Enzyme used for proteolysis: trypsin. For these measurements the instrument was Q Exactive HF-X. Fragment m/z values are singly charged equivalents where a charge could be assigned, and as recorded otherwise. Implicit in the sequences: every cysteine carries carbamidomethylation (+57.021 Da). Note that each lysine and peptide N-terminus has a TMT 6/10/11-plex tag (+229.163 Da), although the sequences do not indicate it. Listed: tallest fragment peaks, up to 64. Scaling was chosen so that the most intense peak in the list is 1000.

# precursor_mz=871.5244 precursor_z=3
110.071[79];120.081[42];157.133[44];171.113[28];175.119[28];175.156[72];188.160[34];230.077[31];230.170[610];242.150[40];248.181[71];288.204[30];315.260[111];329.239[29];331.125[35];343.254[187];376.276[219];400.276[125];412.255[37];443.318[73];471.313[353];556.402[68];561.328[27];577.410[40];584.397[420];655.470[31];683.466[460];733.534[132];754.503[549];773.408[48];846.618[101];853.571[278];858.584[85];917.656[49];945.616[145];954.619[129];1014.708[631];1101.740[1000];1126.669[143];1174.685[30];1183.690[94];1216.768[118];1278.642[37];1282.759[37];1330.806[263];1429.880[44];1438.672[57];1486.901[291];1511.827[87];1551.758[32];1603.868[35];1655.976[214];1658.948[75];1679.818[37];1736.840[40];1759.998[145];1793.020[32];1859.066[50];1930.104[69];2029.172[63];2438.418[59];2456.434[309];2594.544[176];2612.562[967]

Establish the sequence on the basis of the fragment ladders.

In neutral form, the 3+ precursor at m/z 871.5244 has a mass of 2611.551 Da.

y series, C-terminal residue first, counted from water plus a proton (19.018):
y1 376.276: +357.258 = K(+229.16)
y2 733.534: +357.258 = K(+229.16)
y3 846.618: +113.084 = L/I
y4 917.656: +71.038 = A
y5 1014.708: +97.052 = P
y6 1101.740: +87.032 = S
y7 1216.768: +115.028 = D
y8 1330.806: +114.038 = N
y9 1429.880: +99.074 = V
y10 1486.901: +57.021 = G
y12 1658.948: +172.047 = a mass that would fit D + G
y13 1759.998: +101.050 = T
y14 1859.066: +99.068 = V
y15 1930.104: +71.038 = A
y16 2029.172: +99.068 = V
Subtract the last y ion from the whole peptide (MH+): 583.39 = a gap of unknown composition

b ladder, read from the N-terminal end, beginning with a proton (1.007):
b1 343.254: +342.247 = L/I with the terminal +229.16
b2 400.276: +57.022 = G
b3 471.313: +71.037 = A
b4 584.397: +113.084 = L/I
b5 683.466: +99.069 = V
b6 754.503: +71.037 = A
b7 853.571: +99.068 = V
b8 954.619: +101.048 = T
b10 1126.669: +172.050 = a mass that would fit D + G
b11 1183.690: +57.021 = G
b12 1282.759: +99.069 = V
b14 1511.827: +229.068 = a mass that would fit D + N

Partial sequence: LGALVAVT[172.050 Da]GVNDSPALKK. Any L could be I.

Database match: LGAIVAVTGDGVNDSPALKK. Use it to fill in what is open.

The gap of 172.050 is GD, calculated 172.048.
Whole peptide: calculated 2611.552 Da, measured 2611.551.

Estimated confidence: 99%
Peak assignments: y6+ = 1101.74; precursor+ = 2612.56; y5+ = 1014.71; intact tag = 230.17; b6+ = 754.50; b5+ = 683.47; b4+ = 584.40; b3+ = 471.31; y10+ = 1486.90; b7+ = 853.57; y8+ = 1330.81; y1+ = 376.28; b1+ = 343.25; y13+ = 1760.00; b10+ = 1126.67; y2+ = 733.53; b8+ = 954.62; b2+ = 400.28; y7+ = 1216.77; a1+ = 315.26; y3+ = 846.62; b11+ = 1183.69; b14+ = 1511.83; y12+ = 1658.95; a3+ = 443.32; y15+ = 1930.10; a4+ = 556.40; y16+ = 2029.17; y14+ = 1859.07; y4+ = 917.66; y9+ = 1429.88; GAI internal = 242.15; b12+ = 1282.76; TGDG internal = 331.13; a5+ = 655.47; ND internal = 230.08; VA internal = 171.11